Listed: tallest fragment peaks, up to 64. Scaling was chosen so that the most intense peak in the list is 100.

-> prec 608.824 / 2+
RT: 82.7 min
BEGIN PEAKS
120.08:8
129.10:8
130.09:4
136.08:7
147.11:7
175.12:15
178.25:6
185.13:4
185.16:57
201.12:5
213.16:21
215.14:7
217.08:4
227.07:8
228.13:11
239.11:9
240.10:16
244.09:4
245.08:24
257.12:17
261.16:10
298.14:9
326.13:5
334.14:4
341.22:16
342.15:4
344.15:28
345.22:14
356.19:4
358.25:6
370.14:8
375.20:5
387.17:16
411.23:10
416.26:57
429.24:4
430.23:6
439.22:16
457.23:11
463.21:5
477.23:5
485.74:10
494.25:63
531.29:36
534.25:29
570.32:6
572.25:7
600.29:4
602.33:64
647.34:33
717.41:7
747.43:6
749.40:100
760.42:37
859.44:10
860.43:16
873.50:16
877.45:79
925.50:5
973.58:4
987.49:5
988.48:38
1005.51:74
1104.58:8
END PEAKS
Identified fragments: y1-H2O (129.10); y1-NH3 (130.09); y1 (147.11); a2 (217.08); b2-H2O (227.07); b2 (245.08); y2 (261.16); b3-H2O (326.13); b3 (344.15); a4 (429.24); b4-H2O (439.22); b4 (457.23); y4 (477.23); y5 (534.25); b5 (570.32); y6 (647.34); y7 (760.42); y8 (873.50)
Suggested sequence: EDVIIIGSENK [99%]
Molecular formula: C52H89N13O20
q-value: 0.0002
Protein match: Abnormal cell migration protein 18-like fibronectin type I domain-containing protein (CELE_F25E2.2, G4SF79)
Organism: Caenorhabditis elegans
Neutral mass: 1215.633 Da

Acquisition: The sample was sourced from Caenorhabditis elegans. About 1,500 worms per replicate were lysed with SDS/guanidinium buffer, sonicated with glass beads, reduced, alkylated and digested by SP3. Label-free DDA HCD nanoLC-MS/MS used a 2 h gradient on a 50 cm C18 column with an Orbitrap Fusion Lumos. Sample conditions: material: whole body; genotype: wild type; treatment: Escherichia coli OP50 (control); time: 12 h post L4 (young adult); medium: peptone-free medium plates. Digestion was done with trypsin. MS2 spectra: HCD, acquired on Orbitrap Fusion Lumos.